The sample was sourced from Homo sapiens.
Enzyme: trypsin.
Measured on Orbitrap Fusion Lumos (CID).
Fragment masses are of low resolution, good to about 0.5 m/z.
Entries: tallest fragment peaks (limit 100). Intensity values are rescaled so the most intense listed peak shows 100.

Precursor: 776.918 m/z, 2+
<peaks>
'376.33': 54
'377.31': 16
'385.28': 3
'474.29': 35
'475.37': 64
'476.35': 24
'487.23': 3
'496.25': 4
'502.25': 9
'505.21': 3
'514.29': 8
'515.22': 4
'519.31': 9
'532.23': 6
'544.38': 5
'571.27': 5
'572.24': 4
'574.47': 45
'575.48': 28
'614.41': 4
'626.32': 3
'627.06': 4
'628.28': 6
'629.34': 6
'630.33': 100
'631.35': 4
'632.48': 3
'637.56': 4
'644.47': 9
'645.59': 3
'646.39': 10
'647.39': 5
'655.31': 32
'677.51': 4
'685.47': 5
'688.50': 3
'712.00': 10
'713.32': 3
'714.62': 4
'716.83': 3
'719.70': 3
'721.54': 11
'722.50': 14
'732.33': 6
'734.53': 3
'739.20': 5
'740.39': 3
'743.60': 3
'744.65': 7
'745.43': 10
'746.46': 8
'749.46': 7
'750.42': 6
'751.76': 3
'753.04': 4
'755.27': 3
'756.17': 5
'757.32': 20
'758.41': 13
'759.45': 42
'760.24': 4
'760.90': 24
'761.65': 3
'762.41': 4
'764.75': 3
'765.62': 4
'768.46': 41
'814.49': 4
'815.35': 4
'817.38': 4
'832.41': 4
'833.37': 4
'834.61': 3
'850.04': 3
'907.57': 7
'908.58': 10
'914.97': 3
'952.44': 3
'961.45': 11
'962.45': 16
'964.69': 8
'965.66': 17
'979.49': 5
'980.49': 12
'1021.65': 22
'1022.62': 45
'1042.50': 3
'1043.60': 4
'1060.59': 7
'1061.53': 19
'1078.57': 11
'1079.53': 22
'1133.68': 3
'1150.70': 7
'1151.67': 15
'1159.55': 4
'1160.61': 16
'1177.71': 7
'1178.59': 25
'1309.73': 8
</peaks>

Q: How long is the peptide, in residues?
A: 13 amino acid residues.

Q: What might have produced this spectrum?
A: MLGTEGGEGFVVK(tmt)
Est. probability: 0.99

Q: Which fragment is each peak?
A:
- y1+, 376.33
- y1+ 13C, 377.31
- b4-H2O+, 385.28
- y2+, 475.37
- y2+ 13C, 476.35
- b5-H2O+, 514.29
- b5+, 532.23
- b6-H2O+, 571.27
- y3+, 574.47
- b7-H2O+, 628.28
- b7+, 646.39
- b7+ 13C, 647.39
- y11++, 655.31
- y4+, 721.54
- b8-H2O+, 757.32
- b9-H2O+, 814.49
- b9+, 832.41
- y6+, 907.57
- b10-H2O+, 961.45
- y7+, 964.69
- b10+, 979.49
- y8+, 1021.65
- b11-H2O+, 1060.59
- b11+, 1078.57
- y9-NH3+, 1133.68
- y9+, 1150.70
- b12-H2O+, 1159.55
- b12+, 1177.71